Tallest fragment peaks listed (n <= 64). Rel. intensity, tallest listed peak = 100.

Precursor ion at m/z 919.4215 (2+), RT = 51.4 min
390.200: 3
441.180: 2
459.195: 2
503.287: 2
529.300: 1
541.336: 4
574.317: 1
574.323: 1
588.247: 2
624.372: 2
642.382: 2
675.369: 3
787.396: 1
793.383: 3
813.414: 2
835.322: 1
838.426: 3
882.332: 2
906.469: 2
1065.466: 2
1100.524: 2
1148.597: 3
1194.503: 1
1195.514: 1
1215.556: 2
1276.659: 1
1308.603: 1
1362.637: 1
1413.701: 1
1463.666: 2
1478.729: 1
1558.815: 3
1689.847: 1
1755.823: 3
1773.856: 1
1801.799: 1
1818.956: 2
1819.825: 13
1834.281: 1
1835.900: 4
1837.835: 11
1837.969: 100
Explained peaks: 390.20 -> y3, 503.29 -> y4, 574.32 -> y5, 675.37 -> y6, 838.43 -> y7, 1100.52 -> y9, 1215.56 -> y10, 1362.64 -> y11, 1463.67 -> y12, 459.20 -> b4-NH3, 835.32 -> b7-H2O, 1837.84 -> precursor
Best match: QM[Oxidation]VTFDDFYTAIENK (fairly confident, 90%)
Molecular formula: C82H120N18O28S | Monoisotopic mass: 1836.8240 Da | Mass error: +2.4 ppm | Backbone bonds with an ion: 9 of 14 | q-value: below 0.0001 | Protein: Acyl carrier protein (D1631_04610, A0A3M7TKD2) | Location: 64-78 | Measured neutral mass: 1836.828 Da | Residues whose order the peaks leave open: Q1-V3, D7-F8, E13-K15
Further peaks fit a co-eluting peptide: GASVTLIEQTSDDWWK [z=2] - 529.30 -> b6, 642.38 -> b7, 1065.47 -> y8, 1194.50 -> y9

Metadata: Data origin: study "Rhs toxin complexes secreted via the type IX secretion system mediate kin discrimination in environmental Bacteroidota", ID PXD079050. The sample was prepared from Chryseobacterium nematophagum. The sample: material: culture supernatant (secreted proteins); time: overnight culture; extract: TCA precipitation. The digest was prepared with trypsin. Instrument used: timsTOF HT.